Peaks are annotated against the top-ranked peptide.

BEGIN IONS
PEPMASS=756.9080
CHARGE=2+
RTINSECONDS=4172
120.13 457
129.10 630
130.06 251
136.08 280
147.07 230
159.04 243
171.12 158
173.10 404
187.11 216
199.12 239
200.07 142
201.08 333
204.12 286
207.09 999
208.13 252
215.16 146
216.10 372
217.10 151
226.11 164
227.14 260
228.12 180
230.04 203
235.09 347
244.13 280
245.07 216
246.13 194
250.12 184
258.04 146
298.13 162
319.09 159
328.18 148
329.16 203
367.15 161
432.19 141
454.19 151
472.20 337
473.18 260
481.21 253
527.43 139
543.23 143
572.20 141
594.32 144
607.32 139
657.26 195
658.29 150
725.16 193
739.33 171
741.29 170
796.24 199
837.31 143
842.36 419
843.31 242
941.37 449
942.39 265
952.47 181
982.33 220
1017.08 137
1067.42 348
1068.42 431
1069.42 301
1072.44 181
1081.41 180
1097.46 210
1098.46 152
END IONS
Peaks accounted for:
| m/z | ion |
|---|---|
| 120.13 | F immonium |
| 129.10 | y1-H2O |
| 136.08 | Y immonium |
| 147.07 | y1 |
| 173.10 | a2 |
| 187.11 | y2-NH3 |
| 201.08 | b2 |
| 204.12 | y2 |
| 298.13 | b3-NH3 |
| 367.15 | y3 |
| 473.18 | b5 |
| 481.21 | y4 |
| 572.20 | b6 |
| 594.32 | y5 |
| 741.29 | y6 |
| 842.36 | y7 |
| 843.31 | y7 13C |
| 941.37 | y8 |
| 942.39 | y8 13C |
| 1097.46 | y10 |
| 1098.46 | y10 13C |
Best hit: SLNTGVVTFINYGK
Conf.: secure
Formula: C69H109N17O21; Calculated monoisotopic mass: 1511.7984 Da; Precursor error: +2.0 ppm; Share of listed intensity explained: 38%; Backbone bonds with an ion: 11 of 13; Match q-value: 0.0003; Protein match: ADAM10 endopeptidase (A0A913X4R2); Protein's organism: Exaiptasia diaphana; Neutral mass: 1511.801 Da; Stretches of unproven order: S1-L2, N3-T4

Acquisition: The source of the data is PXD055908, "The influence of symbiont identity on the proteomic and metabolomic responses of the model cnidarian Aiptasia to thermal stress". The sample is from Exaiptasia diaphana. Experimental condition: material: host tissue fraction (symbionts removed). Enzyme used for proteolysis: trypsin. Acquisition details: instrument Orbitrap Fusion Lumos, fragmentation HCD. Fragment masses are of low resolution, good to about 0.5 m/z.